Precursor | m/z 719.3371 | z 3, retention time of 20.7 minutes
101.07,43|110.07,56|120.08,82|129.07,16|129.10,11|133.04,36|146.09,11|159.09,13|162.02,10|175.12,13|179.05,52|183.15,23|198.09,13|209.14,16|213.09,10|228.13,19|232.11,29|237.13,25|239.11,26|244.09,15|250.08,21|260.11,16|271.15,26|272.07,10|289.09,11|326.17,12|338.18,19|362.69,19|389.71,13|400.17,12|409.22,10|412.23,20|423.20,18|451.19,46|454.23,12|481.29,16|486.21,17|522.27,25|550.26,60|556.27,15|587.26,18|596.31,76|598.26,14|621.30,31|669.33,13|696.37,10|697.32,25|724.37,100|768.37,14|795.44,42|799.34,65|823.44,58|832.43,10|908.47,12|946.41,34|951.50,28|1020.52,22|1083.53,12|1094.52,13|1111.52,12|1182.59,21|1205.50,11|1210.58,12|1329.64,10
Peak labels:
| m/z | ion |
|---|---|
| 179.05 | y1 +C(cam) |
| 250.08 | y2 +A |
| 486.21 | y4 +HV |
| 587.26 | y5 +T |
| 799.34 | y7 +PD |
| 400.17 | y7 2+ |
| 946.41 | y8 +F |
| 1205.50 | y10 +C(cam)V |
| 271.15 | b3 +GGR |
| 481.29 | b5 +PL |
| 596.31 | b6 +D |
| 724.37 | b7 +Q |
| 362.69 | b7 2+ |
| 823.44 | b8 +V |
| 412.23 | b8 2+ |
| 951.50 | b9 +Q |
| 1111.52 | b10 +C(cam) |
| 556.27 | b10 2+ |
| 1210.58 | b11 +V |
| 696.37 | a7 |
| 795.44 | a8 |
| 1083.53 | a10 |
| 209.14 | HV-CO internal |
| 213.09 | PD internal |
| 228.13 | QV internal |
| 232.11 | C(cam)V-CO internal |
| 237.13 | HV internal |
| 239.11 | TH internal |
| 244.09 | DQ internal |
| 260.11 | C(cam)V internal |
| 289.09 | QC(cam) internal |
| 326.17 | PLD internal |
| 338.18 | THV internal |
| 409.22 | THVA internal |
| 451.19 | PDTH internal |
| 454.23 | PLDQ internal |
| 550.26 | PDTHV internal |
| 621.30 | PDTHVA internal |
| 101.07 | imm. Q |
| 110.07 | imm. H |
| 120.08 | imm. F |
| 133.04 | imm. C(cam) |
Candidate: GGRPLDQVQC(cam)VFPDTHVAC(cam)
How sure: 0.99
Also possible: n/a
PTMs: carbamidomethylation on C10 and carbamidomethylation on C19
Chemical formula: C91H142N28O29S2
Monoisotopic mass: 2154.9939 Da
Error: -2.0 ppm
Explained intensity: 79%
Backbone bonds with an ion: 13 of 18
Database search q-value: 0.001
Protein match: NACHT, LRR and PYD domains-containing protein 3 (Nlrp3, Q8R4B8)
Residues: 695-713
Protein's organism: Mus musculus
Measured neutral mass: 2154.989 Da
Termini: one end was not made by the enzyme
Order taken from the database: G1-R3, P4-L5, P13-D14, H16-V17

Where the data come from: The sample material stems from Mus musculus. The protein sample was treated with trypsin for digestion. Instrument: Q Exactive HF, HCD.